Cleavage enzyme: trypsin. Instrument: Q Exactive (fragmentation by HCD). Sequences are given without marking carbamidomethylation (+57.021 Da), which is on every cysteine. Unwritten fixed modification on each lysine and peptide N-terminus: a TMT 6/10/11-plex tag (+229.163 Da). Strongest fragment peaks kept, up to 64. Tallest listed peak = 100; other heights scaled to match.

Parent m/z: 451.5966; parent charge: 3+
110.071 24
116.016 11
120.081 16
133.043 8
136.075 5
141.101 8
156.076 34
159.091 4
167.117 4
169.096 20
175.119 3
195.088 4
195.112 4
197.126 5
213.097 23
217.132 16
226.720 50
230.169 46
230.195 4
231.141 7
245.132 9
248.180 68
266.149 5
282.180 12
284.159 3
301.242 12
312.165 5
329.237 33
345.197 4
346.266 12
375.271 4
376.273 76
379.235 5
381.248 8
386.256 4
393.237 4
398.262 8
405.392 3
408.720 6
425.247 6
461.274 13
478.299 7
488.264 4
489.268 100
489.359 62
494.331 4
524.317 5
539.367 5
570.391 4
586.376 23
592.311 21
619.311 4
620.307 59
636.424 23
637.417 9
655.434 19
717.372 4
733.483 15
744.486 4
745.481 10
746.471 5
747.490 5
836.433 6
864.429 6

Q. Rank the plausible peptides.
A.
#1 VCMPFLK, 99%

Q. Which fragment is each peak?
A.
  489.268 b2
  376.273 y1
  489.359 y2
  620.307 b3
  230.169 tag ion
  329.237 b1
  636.424 y3
  592.311 a3
  120.081 immonium F
  217.132 PF-CO internal
  733.483 y4
  461.274 a2
  301.242 a1
  245.132 PF internal
  637.417 y3 isotope
  133.043 immonium C(cam)
  836.433 a5
  864.429 b5
  717.372 b4

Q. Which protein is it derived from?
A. Leucine--tRNA ligase, cytoplasmic (At1g09620, F4I116), residues 998 to 1004 (shared; other genes: 4).

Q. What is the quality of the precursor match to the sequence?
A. Error -6.1 ppm vs. calculated m/z 451.5993.

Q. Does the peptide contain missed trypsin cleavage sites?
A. No.